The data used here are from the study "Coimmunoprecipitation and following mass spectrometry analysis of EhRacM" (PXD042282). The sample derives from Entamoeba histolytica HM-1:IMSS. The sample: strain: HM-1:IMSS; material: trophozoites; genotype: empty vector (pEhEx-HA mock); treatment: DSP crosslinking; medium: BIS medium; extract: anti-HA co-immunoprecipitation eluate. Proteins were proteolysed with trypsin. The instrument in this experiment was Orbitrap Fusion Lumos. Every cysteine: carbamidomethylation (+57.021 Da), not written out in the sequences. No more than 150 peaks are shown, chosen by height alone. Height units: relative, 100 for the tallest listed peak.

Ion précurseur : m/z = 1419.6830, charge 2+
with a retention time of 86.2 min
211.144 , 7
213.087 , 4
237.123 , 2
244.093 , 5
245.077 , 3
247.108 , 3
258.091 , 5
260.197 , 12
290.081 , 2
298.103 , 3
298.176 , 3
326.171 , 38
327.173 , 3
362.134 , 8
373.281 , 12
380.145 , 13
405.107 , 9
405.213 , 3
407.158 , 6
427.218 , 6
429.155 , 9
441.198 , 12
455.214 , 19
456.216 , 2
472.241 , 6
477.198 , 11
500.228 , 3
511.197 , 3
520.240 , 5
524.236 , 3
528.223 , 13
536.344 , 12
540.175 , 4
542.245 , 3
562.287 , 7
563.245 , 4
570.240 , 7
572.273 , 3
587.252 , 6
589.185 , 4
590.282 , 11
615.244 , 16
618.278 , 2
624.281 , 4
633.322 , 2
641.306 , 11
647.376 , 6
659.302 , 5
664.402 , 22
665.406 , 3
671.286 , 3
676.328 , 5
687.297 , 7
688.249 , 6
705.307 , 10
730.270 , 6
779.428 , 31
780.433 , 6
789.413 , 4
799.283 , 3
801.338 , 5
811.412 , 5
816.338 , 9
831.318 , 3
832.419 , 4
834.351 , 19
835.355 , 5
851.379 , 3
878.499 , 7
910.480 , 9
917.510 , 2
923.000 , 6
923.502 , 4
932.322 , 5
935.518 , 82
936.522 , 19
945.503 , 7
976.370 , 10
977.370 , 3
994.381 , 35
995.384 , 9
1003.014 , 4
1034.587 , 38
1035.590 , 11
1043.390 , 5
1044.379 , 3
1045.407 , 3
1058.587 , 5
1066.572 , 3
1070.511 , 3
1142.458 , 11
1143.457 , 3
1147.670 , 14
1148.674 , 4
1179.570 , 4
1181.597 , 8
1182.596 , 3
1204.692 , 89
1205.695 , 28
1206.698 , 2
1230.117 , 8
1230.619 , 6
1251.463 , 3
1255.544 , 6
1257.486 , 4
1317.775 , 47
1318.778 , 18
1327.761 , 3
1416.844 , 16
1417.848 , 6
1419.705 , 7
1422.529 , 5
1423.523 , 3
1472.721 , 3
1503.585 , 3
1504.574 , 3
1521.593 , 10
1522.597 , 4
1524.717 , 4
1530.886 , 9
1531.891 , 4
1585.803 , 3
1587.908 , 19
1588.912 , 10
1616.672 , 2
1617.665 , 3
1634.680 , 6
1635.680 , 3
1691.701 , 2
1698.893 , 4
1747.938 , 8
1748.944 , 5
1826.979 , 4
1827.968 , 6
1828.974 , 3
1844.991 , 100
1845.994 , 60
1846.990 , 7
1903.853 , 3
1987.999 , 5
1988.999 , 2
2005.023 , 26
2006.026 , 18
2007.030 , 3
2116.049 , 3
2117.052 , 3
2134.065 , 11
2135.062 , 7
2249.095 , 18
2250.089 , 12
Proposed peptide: YTDPIDECPCGNVIGLVGVDQYLLK
Probability correct: 99%
Not ruled out: n/a
Chemical formula: C125H196N30O41S2 | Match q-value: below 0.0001 | Residues the ladder does not order: Y1-D3, L24-K25
Peak labels: y17 (1844.991); y11 (1204.692); y8 (935.518); y17 M+1 (1845.994); y12 (1317.775); y9 (1034.587); internal DPI (326.171); b8 (994.381); y6 (779.428); y11 M+1 (1205.695); y18 (2005.023); y5 (664.402); internal PIDE (455.214); y8 M+1 (936.522); b7 (834.351); y15 (1587.908); y18 M+1 (2006.026); y20 (2249.095); y12 M+1 (1318.778); internal PIDEC (615.244); y13 (1416.844); y10 (1147.670); b3 (380.145); internal PCGNV (528.223); y20 M+1 (2250.089); internal DPID (441.198); y4 (536.344); y3 (373.281); y2 (260.197); internal PCGNVI (641.306); y19 (2134.065); b4 (477.198); y9 M+1 (1035.590); b5 (590.282); b8-H2O (976.370); y15 M+1 (1588.912); b6 (705.307); b13 (1521.593); b8 M+1 (995.384); b7-H2O (816.338); internal DEC (405.107); y14 (1530.886); internal PCGN (429.155); y21(2+) (1181.597); b3-H2O (362.134); y16 (1747.938); y22(2+) (1230.117); y17 M+2 (1846.990); a5 (562.287); internal PI (211.144); y19 M+1 (2135.062); y7 (878.499); b6-H2O (687.297); y13 M+1 (1417.848); y17(2+) (923.000); internal DQY (407.158); y22(2+) M+1 (1230.619); b14 (1634.680); y17-NH3 (1827.968); internal TDPI (427.218); y5-NH3 (647.376); y6 M+1 (780.433); internal CP (258.091); y18-NH3 (1987.999); b12 (1422.529); internal DQ (244.093); internal DQYL (520.240); y16 M+1 (1748.944); b7 M+1 (835.355); y10 M+1 (1148.674); b13 M+1 (1522.597); y17(2+) M+1 (923.502); y17-H2O (1826.979); y14 M+1 (1531.891); internal DP (213.087); y18(2+) (1003.014); b13-H2O (1503.585); y5 M+1 (665.406); b2-H2O (247.108); b5-H2O (572.273); b14 M+1 (1635.680); b8-H2O M+1 (977.370); y19-H2O (2116.049); b14-NH3 (1617.665); internal DPI M+1 (327.173); y19-H2O M+1 (2117.052); internal DE (245.077); y18 M+2 (2007.030); b17 (1903.853); b10 (1251.463); internal QYL (405.213); y17-NH3 M+1 (1828.974); b12 M+1 (1423.523); internal PIDE M+1 (456.216); internal EC (290.081); a2 (237.123); y8-H2O (917.510); y18-NH3 M+1 (1988.999); b15 (1691.701); b14-H2O (1616.672); y11 M+2 (1206.698)